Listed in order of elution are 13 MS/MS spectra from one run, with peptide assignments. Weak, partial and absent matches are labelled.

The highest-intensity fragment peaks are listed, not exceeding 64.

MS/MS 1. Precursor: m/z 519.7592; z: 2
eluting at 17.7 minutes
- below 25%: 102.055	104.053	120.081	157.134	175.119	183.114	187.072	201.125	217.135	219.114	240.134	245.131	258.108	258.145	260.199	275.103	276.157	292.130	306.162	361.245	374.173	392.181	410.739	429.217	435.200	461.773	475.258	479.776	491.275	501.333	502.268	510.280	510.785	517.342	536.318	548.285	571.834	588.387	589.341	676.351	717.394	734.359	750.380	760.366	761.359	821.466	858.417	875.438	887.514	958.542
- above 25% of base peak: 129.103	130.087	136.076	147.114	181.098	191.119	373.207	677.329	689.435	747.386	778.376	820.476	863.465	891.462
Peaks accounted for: 175.119 (y1 +R), 306.162 (y2 +M), 435.200 (y3 +E), 548.285 (y4 +I), 676.351 (y5 +Q), 747.386 (y6 +A), 875.438 (y7 +Q), 292.130 (b2 +YQ), 858.417 (y7-NH3), 429.217 (y7-H2O^2), 275.103 (b2-NH3), 374.173 (IEM internal), 102.055 (imm E), 104.053 (imm M), 136.076 (imm Y)
Peptide matches:
1. YQAQIEMR (very high)
Chemical formula: C44H71N13O14S | Precursor error: +7.1 ppm

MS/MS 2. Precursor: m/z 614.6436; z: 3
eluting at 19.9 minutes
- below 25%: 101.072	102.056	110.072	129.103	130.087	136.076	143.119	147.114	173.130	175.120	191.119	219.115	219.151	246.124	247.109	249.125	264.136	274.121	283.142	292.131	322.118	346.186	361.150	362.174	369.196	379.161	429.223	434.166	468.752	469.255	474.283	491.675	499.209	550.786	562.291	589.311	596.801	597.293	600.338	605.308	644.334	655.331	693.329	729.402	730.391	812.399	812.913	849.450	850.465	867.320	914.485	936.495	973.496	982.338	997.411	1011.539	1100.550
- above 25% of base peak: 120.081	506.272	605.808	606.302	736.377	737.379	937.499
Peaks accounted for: 147.114 (y1 +K), 655.331 (y5), 812.399 (y14^2), 219.115 (b2 +AF), 973.496 (b9), 129.103 (y1-H2O), 130.087 (y1-NH3), 191.119 (a2), 102.056 (imm E), 110.072 (imm H), 120.081 (imm F)
Peptide matches:
1. AFFRPPAEGVDHSHFK (high)
Chemical formula: C86H120N24O22 | Precursor error: +4.4 ppm | Source protein: Cation:proton antiporter (C3Y92_12770, A0A4P6HLM9)
Probably mixed in: QYSIFDKNGR (2+), giving 175.120 (y1), 292.131 (b2), 346.186 (y3), 379.161 (b3), 474.283 (y4), 589.311 (y5), 736.377 (y6), 936.495 (y8)

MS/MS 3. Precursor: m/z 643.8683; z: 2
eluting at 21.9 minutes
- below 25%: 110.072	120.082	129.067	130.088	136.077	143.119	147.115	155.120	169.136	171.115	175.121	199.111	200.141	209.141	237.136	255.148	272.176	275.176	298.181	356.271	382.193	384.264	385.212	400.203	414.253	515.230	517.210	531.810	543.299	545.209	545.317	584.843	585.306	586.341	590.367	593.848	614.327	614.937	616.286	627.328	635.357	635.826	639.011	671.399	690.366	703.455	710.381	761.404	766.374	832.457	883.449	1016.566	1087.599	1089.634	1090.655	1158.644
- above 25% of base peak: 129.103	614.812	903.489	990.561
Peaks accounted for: 175.121 (y1 +R), 272.176 (y2 +P), 414.253 (y4 +AA), 543.299 (y5 +E), 690.366 (y6 +F), 761.404 (y7 +A), 903.489 (y9 +AA), 1016.566 (y10 +I), 1087.599 (y11 +A), 1158.644 (y12 +A), 200.141 (b2 +KA), 384.264 (b4 +AI), 255.148 (y2-NH3), 356.271 (a4), 635.357 (precursor-NH3^2), 120.082 (imm F)
Peptide matches:
1. KAAIAAAFEAAPR (high)
Chemical formula: C58H95N17O16 | Precursor error: +6.0 ppm | Source protein: AmmeMemoRadiSam system protein B (amrB, A0A4P6HHY8)

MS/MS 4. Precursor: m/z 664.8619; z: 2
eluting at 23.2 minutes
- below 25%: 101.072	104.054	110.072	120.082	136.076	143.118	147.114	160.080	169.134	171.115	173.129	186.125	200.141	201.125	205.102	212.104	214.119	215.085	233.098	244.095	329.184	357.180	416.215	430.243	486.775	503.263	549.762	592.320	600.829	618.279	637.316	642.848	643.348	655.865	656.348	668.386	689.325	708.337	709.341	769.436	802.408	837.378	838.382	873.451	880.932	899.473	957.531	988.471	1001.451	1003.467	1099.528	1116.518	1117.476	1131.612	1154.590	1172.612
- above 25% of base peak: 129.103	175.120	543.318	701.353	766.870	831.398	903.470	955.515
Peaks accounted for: 175.120 (y1 +R), 430.243 (y4 +PTG), 486.775 (y8^2), 543.318 (y9^2 +I), 600.829 (y10^2 +D), 244.095 (b3 +GAD), 357.180 (b4 +I), 899.473 (b8), 1154.590 (b11 +PTG), 668.386 (y6-NH3), 769.436 (y7-NH3), 955.515 (y8-NH3), 592.320 (y10-NH3^2), 101.072 (a2), 329.184 (a4), 656.348 (precursor-NH3^2)
Peptide matches:
1. GADIWTVRPTGR (high)
Chemical formula: C58H93N19O17 | Precursor error: +7.2 ppm | Source protein: Translocation protein TolB (C3Y92_14110, A0A4P6HM55)

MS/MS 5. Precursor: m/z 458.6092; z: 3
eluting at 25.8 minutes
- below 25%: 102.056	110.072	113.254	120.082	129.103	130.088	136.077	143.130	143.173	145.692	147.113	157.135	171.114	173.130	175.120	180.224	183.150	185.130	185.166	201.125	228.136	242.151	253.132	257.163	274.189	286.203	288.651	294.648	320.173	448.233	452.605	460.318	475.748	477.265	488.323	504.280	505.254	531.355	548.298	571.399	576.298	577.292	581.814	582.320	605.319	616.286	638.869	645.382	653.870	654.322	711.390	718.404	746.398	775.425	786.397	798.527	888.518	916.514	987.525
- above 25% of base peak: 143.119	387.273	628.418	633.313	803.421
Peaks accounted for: 175.120 (y1 +R), 274.189 (y2 +V), 387.273 (y3 +I), 571.399 (y5 +LA), 286.203 (y5^2), 628.418 (y6 +G), 798.527 (y8 +GL), 320.173 (b2 +RY), 448.233 (b3 +Q), 505.254 (b4 +G), 253.132 (b4^2), 576.298 (b5 +A), 288.651 (b5^2), 633.313 (b6 +G), 746.398 (b7 +L), 803.421 (b8 +G), 916.514 (b9 +L), 257.163 (y2-NH3), 616.286 (b6-NH3), 786.397 (b8-NH3), 548.298 (a5), 605.319 (a6), 718.404 (a7), 775.425 (a8), 452.605 (precursor-H2O^3), 143.119 (GL-CO internal), 157.135 (LA-CO internal), 171.114 (GL internal), 185.130 (LA internal), 228.136 (GLG internal), 242.151 (AGL internal), 136.077 (imm Y)
Peptide matches:
1. RYQGAGLGLAIVR (very high)
Chemical formula: C61H104N20O16 | Precursor error: +8.6 ppm | Source protein: Sensory/regulatory protein RpfC (C3Y92_11755, A0A4P6HRE3)

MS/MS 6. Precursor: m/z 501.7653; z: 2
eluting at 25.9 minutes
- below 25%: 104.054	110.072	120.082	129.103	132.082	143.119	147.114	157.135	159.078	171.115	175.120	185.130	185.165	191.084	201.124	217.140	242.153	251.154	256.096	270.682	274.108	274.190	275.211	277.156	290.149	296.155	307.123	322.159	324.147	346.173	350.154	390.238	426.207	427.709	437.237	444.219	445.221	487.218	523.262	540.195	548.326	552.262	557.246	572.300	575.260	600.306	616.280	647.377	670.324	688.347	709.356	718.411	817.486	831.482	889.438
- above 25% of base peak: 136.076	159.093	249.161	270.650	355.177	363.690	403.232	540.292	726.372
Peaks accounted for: 175.120 (y1 +R), 290.149 (y2 +D), 403.232 (y3 +L), 540.292 (y4 +H), 270.650 (y4^2), 726.372 (y5 +W), 363.690 (y5^2), 889.438 (y6 +Y), 445.221 (y6^2), 277.156 (b2 +LY), 523.262 (y4-NH3), 355.177 (y5-NH3^2), 249.161 (a2), 251.154 (HL internal), 296.155 (WH-CO internal), 322.159 (YW-CO internal), 324.147 (WH internal), 350.154 (YW internal), 552.262 (WHLD internal), 110.072 (imm H), 136.076 (imm Y), 159.093 (imm W)
Peptide matches:
1. LYWHLDR (very high)
Chemical formula: C48H67N13O11 | Precursor error: +7.7 ppm | Source protein: Radical SAM protein (C3Y92_20455, A0A4P6HR62)

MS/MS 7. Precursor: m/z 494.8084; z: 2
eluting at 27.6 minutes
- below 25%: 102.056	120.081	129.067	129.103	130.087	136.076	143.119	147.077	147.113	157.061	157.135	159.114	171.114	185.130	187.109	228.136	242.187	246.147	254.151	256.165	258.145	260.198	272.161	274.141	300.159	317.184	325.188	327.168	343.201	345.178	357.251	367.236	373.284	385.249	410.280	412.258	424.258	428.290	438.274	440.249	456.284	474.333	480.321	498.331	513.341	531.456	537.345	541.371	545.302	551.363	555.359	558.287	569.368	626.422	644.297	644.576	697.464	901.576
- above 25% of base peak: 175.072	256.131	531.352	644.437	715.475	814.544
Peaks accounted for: 147.113 (y1 +K), 260.198 (y2 +L), 373.284 (y3 +I), 474.333 (y4 +T), 531.352 (y5 +G), 644.437 (y6 +L), 715.475 (y7 +A), 814.544 (y8 +V), 901.576 (y9 +S), 175.072 (b2 +SS), 274.141 (b3 +V), 345.178 (b4 +A), 129.103 (y1-H2O), 130.087 (y1-NH3), 242.187 (y2-H2O), 513.341 (y5-H2O), 626.422 (y6-H2O), 697.464 (y7-H2O), 157.061 (b2-H2O), 256.131 (b3-H2O), 327.168 (b4-H2O), 440.249 (b5-H2O), 147.077 (a2), 246.147 (a3), 317.184 (a4), 143.119 (VA-CO internal), 157.135 (AL-CO internal), 159.114 (SV-CO internal), 171.114 (VA internal), 185.130 (AL internal), 187.109 (SV internal), 254.151 (LGT-H2O internal), 258.145 (SVA internal), 272.161 (LGT internal), 343.201 (ALGT internal), 385.249 (LGTI internal)
Peptide matches:
1. SSVALGTILK (very high)
Chemical formula: C44H81N11O14 | Precursor error: +5.9 ppm | Source protein: Radical SAM protein (C3Y92_18790, A0A4V0YRB0)

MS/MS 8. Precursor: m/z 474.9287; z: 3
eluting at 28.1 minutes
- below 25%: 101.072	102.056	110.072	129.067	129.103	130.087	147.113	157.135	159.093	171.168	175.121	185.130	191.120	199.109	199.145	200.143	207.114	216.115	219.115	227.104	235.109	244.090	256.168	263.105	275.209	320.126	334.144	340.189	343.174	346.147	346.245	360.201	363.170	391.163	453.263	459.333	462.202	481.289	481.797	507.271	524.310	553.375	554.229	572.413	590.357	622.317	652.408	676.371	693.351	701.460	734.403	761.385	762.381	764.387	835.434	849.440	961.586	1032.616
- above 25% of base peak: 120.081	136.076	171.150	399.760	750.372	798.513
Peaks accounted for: 147.113 (y1 +K), 275.209 (y2 +K), 346.245 (y3 +A), 459.333 (y4 +L), 572.413 (y5 +L), 701.460 (y6 +E), 798.513 (y7 +P), 399.760 (y7^2), 961.586 (y8 +Y), 481.289 (y8^2), 1032.616 (y9 +A), 676.371 (y12^2 +GDF), 129.067 (b2 +AG), 244.090 (b3 +D), 391.163 (b4 +F), 462.202 (b5 +A), 129.103 (y1-H2O), 130.087 (y1-NH3), 101.072 (a2), 363.170 (a4), 320.126 (GDF internal), 334.144 (DFA internal), 340.189 (PEL internal), 524.310 (PELLA internal), 652.408 (PELLAK internal), 102.056 (imm E), 120.081 (imm F), 136.076 (imm Y)
Peptide matches:
1. AGDFAYPELLAKK (very high)
Chemical formula: C67H103N15O19 | Precursor error: +6.2 ppm | Source protein: Adenylosuccinate synthetase (purA, A0A4P6HPE7)

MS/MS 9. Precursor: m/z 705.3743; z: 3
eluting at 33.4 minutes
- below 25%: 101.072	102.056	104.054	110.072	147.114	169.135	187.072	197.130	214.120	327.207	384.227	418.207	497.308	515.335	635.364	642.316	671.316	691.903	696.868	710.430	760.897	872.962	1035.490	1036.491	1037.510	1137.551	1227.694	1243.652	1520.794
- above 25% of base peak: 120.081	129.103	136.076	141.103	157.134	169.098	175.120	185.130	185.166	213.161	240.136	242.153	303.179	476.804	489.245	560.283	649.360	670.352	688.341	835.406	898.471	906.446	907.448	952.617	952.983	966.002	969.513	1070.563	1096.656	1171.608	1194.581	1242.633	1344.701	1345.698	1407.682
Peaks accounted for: 175.120 (y1 +R), 303.179 (y2 +Q), 418.207 (y3 +D), 489.245 (y4 +A), 560.283 (y5 +A), 688.341 (y6 +Q), 835.406 (y7 +F), 906.446 (y8 +A), 1035.490 (y9 +E), 1344.701 (y12 +PVI), 185.130 (b2 +AL), 242.153 (b3 +G), 642.316 (b7), 671.316 (y6-NH3), 157.134 (a2), 101.072 (imm Q), 102.056 (imm E), 120.081 (imm F), 907.448 (y8 isotope), 1036.491 (y9 isotope), 1345.698 (y12 isotope)
Peptide matches:
1. ALGEEAAKPVIEAFQAADQR (very high)
Chemical formula: C92H148N26O31 | Precursor error: +9.8 ppm | Source protein: DUF1640 domain-containing protein (C3Y92_08755, A0A4P6HMU1)
Probably mixed in: IVGGVAVINVGAATETEMKEK (3+), giving 147.114 (y1), 213.161 (b2), 327.207 (b4), 497.308 (b6), 1137.551 (y10), 1194.581 (y11), 1407.682 (y13)

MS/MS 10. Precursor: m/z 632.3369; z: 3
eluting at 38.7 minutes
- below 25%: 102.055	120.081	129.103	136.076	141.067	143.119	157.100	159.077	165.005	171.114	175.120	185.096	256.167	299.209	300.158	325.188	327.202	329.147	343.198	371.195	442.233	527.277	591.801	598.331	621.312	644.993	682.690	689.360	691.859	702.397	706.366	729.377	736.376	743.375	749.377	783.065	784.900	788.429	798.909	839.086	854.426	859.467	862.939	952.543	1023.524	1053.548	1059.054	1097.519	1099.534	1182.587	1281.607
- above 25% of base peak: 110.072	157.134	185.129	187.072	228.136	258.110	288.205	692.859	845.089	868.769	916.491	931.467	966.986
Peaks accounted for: 175.120 (y1 +R), 288.205 (y2 +I), 702.397 (y5 +WLD), 952.543 (y7 +HL), 692.859 (y11^2), 736.376 (y12^2 +S), 784.900 (y13^2 +P), 862.939 (y15^2 +GV), 171.114 (b2 +GL), 228.136 (b3 +G), 327.202 (b4 +V), 854.426 (y15-NH3^2), 143.119 (a2), 299.209 (a4), 110.072 (imm H), 136.076 (imm Y)
Peptide matches:
1. GLGVPSPYGDHLWLDIR (very high)
Chemical formula: C88H131N23O24 | Precursor error: +8.0 ppm | Source protein: succinate dehydrogenase (C3Y92_04765, A0A4P6HHJ3)
Probably mixed in: AIADALAGETEALAHQVDTVEHGAVEQKER (5+), giving 185.129 (b2), 256.167 (b3), 371.195 (b4), 442.233 (b5), 689.360 (y5), 788.429 (y6), 859.467 (y7), 916.491 (y8), 1053.548 (y9), 1182.587 (y10)

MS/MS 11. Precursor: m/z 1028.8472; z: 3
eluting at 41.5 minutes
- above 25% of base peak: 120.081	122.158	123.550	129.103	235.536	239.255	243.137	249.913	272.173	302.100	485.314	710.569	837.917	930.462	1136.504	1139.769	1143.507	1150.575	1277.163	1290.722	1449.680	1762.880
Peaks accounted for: 485.314 (y4), 1290.722 (y11), 1150.575 (y20^2), 1277.163 (y23^2 +PGV), 302.100 (b3 +ADD), 129.103 (y1-H2O)
Peptide matches:
1. ADDMVPGVYYDAQGVNVPVMVEHLPLQK (low)

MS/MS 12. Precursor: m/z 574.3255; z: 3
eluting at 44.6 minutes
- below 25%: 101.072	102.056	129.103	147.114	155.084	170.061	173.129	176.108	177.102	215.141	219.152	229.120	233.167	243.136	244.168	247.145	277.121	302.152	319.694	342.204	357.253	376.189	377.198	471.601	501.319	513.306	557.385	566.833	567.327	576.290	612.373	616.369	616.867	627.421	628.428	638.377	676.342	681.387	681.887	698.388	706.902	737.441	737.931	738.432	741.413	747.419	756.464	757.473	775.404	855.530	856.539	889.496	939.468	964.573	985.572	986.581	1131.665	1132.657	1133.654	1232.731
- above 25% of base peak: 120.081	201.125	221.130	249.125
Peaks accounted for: 147.114 (y1 +K), 244.168 (y2 +P), 357.253 (y3 +L), 627.421 (y6 +AAK), 756.464 (y7 +E), 855.530 (y8 +V), 1131.665 (y10 +FE), 249.125 (b2 +TF), 129.103 (y1-H2O), 221.130 (a2), 342.204 (IEV internal), 376.189 (EVF internal), 102.056 (imm E), 120.081 (imm F)
Peptide matches:
1. TFIEVFEVEAAKLPK (very high)
Chemical formula: C82H129N17O23 | Precursor error: +5.8 ppm | Source protein: GMP synthase [glutamine-hydrolyzing] (guaA, A0A4P6HKK7)

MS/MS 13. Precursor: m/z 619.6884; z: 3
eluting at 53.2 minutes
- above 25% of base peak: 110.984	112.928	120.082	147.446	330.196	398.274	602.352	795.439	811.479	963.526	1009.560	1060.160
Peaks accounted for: 602.352 (y5), 963.526 (y8 +DFV), 1009.560 (b10), 120.082 (imm F)
Peptide matches:
1. VPTPTVSLVDFVVQLDK (low)

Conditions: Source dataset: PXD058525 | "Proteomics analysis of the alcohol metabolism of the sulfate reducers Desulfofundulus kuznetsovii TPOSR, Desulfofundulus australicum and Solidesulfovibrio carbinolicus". Mid-exponential cells pelleted, sonicated, reduced (DTT), urea-denatured, acrylamide-alkylated, protein aggregation capture on magnetic beads, on-bead trypsin digestion, C8 cleanup; label-free nLC-MS/MS on Orbitrap Exploris 480. Recorded for this sample: material: cells; genotype: wild type; treatment: electron donor: methanol; dose: 20 mM; medium: sulfate basal medium with cobalt and vitamin B12; time: mid-exponential phase. Digestion enzyme: trypsin. Setup: Orbitrap Exploris 480, HCD.